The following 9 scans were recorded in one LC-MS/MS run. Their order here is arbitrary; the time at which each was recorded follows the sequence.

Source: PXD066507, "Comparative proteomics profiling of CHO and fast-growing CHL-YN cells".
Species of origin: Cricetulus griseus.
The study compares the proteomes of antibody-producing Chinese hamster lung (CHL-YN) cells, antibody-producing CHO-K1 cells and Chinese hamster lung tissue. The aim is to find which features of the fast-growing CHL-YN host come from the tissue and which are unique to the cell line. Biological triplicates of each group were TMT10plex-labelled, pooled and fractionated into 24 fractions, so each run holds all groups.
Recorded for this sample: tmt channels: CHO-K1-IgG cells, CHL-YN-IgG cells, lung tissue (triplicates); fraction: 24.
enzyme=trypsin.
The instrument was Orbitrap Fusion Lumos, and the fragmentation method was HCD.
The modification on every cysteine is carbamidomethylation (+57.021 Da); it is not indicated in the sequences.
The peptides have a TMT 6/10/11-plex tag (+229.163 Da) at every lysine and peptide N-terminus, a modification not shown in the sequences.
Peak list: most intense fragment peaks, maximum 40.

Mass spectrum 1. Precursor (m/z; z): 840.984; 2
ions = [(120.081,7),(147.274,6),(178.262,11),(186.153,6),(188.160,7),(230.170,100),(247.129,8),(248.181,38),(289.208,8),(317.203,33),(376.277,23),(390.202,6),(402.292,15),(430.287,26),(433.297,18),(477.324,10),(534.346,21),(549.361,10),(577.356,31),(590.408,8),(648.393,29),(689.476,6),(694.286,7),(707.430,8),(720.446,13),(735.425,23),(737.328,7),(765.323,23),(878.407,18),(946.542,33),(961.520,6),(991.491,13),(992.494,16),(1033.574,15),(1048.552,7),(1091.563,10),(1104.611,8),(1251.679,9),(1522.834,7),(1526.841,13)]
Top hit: SIFASPESVTGK - secure
Fragment annotation:
120.081 → Imm-F
230.170 → whole tag
289.208 → a1
317.203 → b1
376.277 → y1
402.292 → a2
430.287 → b2
433.297 → y2
534.346 → y3
549.361 → a3
577.356 → b3
648.393 → b4
707.430 → a5
720.446 → y5
735.425 → b5
946.542 → y7
961.520 → b7
1033.574 → y8
1048.552 → b8
1104.611 → y9
1251.679 → y10
Apparently also in the isolation window: CCSGAIIVLTK (2+), giving y2 477.324, y3 590.408, y4 689.476, b4 694.286, b5 765.323, b6 878.407, b7 991.491
Eluted at 58.3 min

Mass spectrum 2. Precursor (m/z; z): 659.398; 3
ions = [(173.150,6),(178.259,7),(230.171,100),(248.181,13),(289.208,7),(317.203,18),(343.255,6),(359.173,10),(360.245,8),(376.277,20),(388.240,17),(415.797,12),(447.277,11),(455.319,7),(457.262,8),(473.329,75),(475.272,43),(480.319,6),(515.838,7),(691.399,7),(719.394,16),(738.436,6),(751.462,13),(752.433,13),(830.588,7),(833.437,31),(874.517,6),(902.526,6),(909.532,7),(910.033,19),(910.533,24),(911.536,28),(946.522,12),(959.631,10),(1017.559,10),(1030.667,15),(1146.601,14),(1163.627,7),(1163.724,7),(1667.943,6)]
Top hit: SASPFNLAEKPK - secure
Fragment annotation:
230.171 → whole tag
289.208 → a1
317.203 → b1
359.173 → int PFN
360.245 → a2
376.277 → y1
388.240 → b2
415.797 → y3^2+
447.277 → a3
455.319 → y2-H2O
457.262 → b3-H2O
473.329 → y2
475.272 → b3
480.319 → y4^2+
515.838 → y5^2+
691.399 → a5
719.394 → b5
751.462 → y9^2+
752.433 → b10^2+
830.588 → y3
833.437 → b6
946.522 → b7
959.631 → y4
1017.559 → b8
1030.667 → y5
1146.601 → b9
Eluted at 53.4 min

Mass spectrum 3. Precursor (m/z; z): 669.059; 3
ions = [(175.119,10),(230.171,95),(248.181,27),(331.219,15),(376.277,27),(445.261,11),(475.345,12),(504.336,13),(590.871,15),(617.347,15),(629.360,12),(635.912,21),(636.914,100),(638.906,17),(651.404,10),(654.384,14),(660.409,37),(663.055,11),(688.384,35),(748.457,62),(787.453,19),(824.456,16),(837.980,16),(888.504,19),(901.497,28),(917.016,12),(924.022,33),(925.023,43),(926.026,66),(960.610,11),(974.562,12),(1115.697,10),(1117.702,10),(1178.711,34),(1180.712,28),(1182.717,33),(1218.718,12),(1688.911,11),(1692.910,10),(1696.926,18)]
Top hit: TNATAVNISRPFQK - secure
Fragment annotation:
230.171 → whole tag
331.219 → b1
376.277 → y1
445.261 → b2
504.336 → y2
617.347 → b4
629.360 → b10^2+
651.404 → y3
663.055 → precursor-H2O^3+
688.384 → b5
748.457 → y4
787.453 → b6
837.980 → y13^2+
901.497 → b7
974.562 → y6-NH3
1218.718 → y8
Eluted at 49.4 min

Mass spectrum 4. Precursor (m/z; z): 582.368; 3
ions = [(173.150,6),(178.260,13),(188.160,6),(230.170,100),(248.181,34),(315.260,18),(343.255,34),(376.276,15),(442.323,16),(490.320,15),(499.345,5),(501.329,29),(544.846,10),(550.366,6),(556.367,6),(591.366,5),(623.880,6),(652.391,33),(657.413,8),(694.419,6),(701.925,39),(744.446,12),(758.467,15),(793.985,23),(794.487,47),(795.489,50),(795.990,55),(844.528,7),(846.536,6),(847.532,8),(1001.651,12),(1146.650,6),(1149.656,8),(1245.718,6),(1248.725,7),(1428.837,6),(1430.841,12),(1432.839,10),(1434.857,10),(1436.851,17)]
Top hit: LVGGTSPGKGGK - secure
Fragment annotation:
230.170 → whole tag
315.260 → a1
343.255 → b1
376.276 → y1
442.323 → b2
490.320 → y3
499.345 → b3
501.329 → y6^2+
544.846 → y7^2+
556.367 → b4
623.880 → y9^2+
652.391 → y10^2+
657.413 → b5
701.925 → y11^2+
744.446 → b6
1001.651 → y6
Eluted at 38.0 min

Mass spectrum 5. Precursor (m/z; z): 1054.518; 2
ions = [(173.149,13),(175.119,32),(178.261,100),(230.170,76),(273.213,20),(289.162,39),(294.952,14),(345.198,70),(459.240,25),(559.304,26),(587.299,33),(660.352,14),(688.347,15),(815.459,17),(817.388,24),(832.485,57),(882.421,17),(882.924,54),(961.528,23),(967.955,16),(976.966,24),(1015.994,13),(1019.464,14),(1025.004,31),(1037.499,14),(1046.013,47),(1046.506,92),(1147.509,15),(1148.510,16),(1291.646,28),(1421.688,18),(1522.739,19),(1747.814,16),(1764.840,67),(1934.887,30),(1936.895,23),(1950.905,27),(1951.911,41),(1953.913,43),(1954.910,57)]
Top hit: DGGQTESNEEGKENR - secure
Fragment annotation:
175.119 → y1
230.170 → whole tag
289.162 → y2
345.198 → b1
459.240 → b3
559.304 → a4
587.299 → b4
660.352 → a5
688.347 → b5
815.459 → y5-NH3
817.388 → b6
832.485 → y5
882.421 → y14^2+
961.528 → y6
1046.013 → precursor-NH3^2+
1046.506 → precursor-NH3^2+ isotope
1147.509 → b9
1148.510 → b9 isotope
1291.646 → y9
Eluted at 19.6 min

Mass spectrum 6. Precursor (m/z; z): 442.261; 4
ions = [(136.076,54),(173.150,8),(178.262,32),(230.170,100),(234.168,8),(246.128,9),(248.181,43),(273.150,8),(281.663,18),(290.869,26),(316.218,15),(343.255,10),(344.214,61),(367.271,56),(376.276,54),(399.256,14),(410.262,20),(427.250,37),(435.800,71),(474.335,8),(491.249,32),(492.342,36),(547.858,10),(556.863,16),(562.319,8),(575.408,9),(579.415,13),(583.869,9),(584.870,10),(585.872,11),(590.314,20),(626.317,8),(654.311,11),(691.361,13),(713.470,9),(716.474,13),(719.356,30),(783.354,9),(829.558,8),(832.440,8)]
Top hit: NM(ox)YELHKK - secure
Fragment annotation:
136.076 → Imm-Y
230.170 → whole tag
290.869 → y3^3+
316.218 → a1
344.214 → b1
367.271 → y2^2+
376.276 → y1
427.250 → b2-CH4SO
435.800 → y3^2+
491.249 → b2
492.342 → y4^2+
547.858 → y5-H2O^2+
556.863 → y5^2+
590.314 → b3-CH4SO
626.317 → a3
654.311 → b3
719.356 → b4-CH4SO
783.354 → b4
832.440 → b5-CH4SO
Eluted at 33.5 min

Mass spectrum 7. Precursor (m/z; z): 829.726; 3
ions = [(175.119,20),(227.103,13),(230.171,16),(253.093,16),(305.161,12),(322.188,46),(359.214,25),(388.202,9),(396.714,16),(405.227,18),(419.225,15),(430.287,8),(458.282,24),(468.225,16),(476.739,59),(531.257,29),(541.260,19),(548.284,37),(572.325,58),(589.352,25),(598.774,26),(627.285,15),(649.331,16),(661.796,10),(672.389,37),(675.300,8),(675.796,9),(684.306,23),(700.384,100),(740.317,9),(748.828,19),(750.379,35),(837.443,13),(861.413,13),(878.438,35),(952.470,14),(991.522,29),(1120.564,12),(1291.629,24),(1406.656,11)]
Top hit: EVNQHDEDGNELQTTPEFR - secure
Fragment annotation:
175.119 → y1
227.103 → int PE
230.171 → whole tag
253.093 → int HD
305.161 → y2-NH3
322.188 → y2
359.214 → b1
419.225 → b5^2+
430.287 → a2
458.282 → b2
468.225 → b6-NH3^2+
476.739 → b6^2+
531.257 → y4-NH3
541.260 → b7^2+
548.284 → y4
572.325 → b3
598.774 → b8^2+
627.285 → b9^2+
649.331 → y5
672.389 → a4
675.300 → b10-H2O^2+
675.796 → b10-NH3^2+
684.306 → b10^2+
700.384 → b4
740.317 → b11-NH3^2+
748.828 → b11^2+
750.379 → y6
837.443 → b5
861.413 → y7-NH3
878.438 → y7
952.470 → b6
991.522 → y8
1120.564 → y9
1291.629 → y11
1406.656 → y12
Eluted at 42.9 min

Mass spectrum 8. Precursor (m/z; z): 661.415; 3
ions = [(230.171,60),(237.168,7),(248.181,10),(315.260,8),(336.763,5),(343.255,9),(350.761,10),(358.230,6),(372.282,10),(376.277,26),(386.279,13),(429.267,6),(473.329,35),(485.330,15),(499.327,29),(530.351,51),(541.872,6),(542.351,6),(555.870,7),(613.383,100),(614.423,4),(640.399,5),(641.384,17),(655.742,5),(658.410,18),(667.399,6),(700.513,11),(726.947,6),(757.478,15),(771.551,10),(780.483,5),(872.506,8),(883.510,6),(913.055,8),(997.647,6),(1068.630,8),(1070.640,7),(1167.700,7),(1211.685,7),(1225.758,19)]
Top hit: IKAPELDVQGPK - secure
Fragment annotation:
230.171 → whole tag
237.168 → y2^2+
315.260 → a1
343.255 → b1
350.761 → b2^2+
376.277 → y1
386.279 → b3^2+
473.329 → y2
499.327 → b5^2+
530.351 → y3
555.870 → b6^2+
613.383 → b7^2+
640.399 → y4-H2O
641.384 → y4-NH3
655.742 → precursor-NH3^3+
658.410 → y4
700.513 → b2
726.947 → b9^2+
757.478 → y5
771.551 → b3
872.506 → y6
997.647 → b5
1211.685 → y9
1225.758 → b7
Eluted at 53.1 min

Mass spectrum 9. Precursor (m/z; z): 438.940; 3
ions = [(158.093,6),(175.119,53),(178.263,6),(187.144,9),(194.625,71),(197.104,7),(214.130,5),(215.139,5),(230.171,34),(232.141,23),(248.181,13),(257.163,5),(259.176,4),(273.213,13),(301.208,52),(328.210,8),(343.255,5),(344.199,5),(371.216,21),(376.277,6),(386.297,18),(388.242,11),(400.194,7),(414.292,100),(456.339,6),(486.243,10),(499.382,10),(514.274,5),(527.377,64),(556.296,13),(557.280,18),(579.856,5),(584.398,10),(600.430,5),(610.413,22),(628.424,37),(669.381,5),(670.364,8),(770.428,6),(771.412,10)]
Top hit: ALLTLADGRR - secure
Fragment annotation:
158.093 → y1-NH3
175.119 → y1
187.144 → int LT-CO
194.625 → y3^2+
214.130 → int GR
215.139 → int LT
230.171 → whole tag
273.213 → a1
301.208 → b1
344.199 → y6^2+
371.216 → y3-NH3
386.297 → a2
388.242 → y3
400.194 → int ADGR
414.292 → b2
486.243 → y4-NH3
499.382 → a3
527.377 → b3
556.296 → y5-H2O
557.280 → y5-NH3
600.430 → a4
610.413 → b4-H2O
628.424 → b4
669.381 → y6-H2O
670.364 → y6-NH3
770.428 → y7-H2O
771.412 → y7-NH3
Eluted at 51.9 min